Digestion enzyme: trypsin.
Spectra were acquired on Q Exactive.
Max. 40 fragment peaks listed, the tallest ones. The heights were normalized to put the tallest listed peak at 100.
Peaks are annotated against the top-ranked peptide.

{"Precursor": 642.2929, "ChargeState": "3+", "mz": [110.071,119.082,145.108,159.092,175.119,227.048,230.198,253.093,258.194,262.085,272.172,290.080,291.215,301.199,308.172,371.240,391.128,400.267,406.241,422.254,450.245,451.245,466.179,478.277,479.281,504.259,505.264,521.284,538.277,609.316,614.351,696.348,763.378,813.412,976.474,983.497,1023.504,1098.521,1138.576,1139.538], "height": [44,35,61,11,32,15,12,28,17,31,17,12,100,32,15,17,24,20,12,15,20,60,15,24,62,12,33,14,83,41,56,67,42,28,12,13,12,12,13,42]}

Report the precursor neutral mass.
In daltons, 1923.857, from (m/z − 1.00728) × 3.

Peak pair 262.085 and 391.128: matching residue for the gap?
The peaks are 129.043 apart, matching glutamate (E) with residue mass 129.043.

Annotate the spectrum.
y1 +K[+144.1021] 291.22, y2 +C[+57.0215] 451.25, y3 +S 538.28, y4 +A 609.32, y5 +S 696.35, y8 +SSL 983.50, y9 +D 1098.52, b2 +TC[+57.0215] 262.09, b3 +E 391.13, internal-HD 253.09, internal-C[+57.0215]E 290.08, imm. H 110.07, imm. W 159.09, intact tag 145.11

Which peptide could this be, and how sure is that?
TC[+57.0215]EWIHDSSLSASC[+57.0215]K[+144.1021] (99%)

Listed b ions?
b2 and b3.

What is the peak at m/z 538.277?
What appears at m/z 538.277 is y3, namely the last 3 residues (SCK), charge 1+.

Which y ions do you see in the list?
y1, y2, y3, y4, y5, y8 and y9.

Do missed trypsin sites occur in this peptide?
No missed sites.